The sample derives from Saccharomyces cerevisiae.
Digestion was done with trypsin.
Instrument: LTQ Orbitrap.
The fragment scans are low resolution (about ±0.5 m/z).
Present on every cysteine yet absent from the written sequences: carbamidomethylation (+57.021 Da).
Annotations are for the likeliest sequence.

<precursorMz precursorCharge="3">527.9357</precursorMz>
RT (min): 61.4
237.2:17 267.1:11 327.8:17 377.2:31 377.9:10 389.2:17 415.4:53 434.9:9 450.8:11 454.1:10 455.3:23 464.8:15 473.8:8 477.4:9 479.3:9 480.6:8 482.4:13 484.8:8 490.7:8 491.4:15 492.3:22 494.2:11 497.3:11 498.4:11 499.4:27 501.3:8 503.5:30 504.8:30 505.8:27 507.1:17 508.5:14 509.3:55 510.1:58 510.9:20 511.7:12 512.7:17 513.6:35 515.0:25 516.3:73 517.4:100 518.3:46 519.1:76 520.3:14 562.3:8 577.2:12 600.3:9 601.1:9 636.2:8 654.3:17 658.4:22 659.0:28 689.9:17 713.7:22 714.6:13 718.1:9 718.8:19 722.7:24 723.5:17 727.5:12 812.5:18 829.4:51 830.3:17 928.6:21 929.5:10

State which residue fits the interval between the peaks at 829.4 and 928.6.
Gap of 99.2 observed, consistent with residue mass 99.1 for valine (V).

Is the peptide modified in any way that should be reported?
Yes - a heavy SILAC label on K13.

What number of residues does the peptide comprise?
Number of residues: 13.

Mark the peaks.
517.4 → y5
654.3 → y6
327.8 → y6 2+
377.2 → y7 2+
434.9 → y8 2+
503.5 → y9 2+
658.4 → y11 2+
267.1 → b2
577.2 → b4
829.4 → b6
415.4 → b6 2+
928.6 → b7
464.8 → b7 2+
499.4 → y5-H2O
518.3 → y5 isotope
830.3 → b6 isotope
929.5 → b7 isotope

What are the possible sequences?
HEFYHDVHPPLGK(+6) (very high)

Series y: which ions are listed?
y5, y6, y7, y8, y9 and y11.

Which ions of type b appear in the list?
b2, b4, b6 and b7.

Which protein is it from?
Dolichyl-phosphate-mannose--protein mannosyltransferase 2 (PMT2, P31382), residues 106 to 118 (shared; other genes: 1).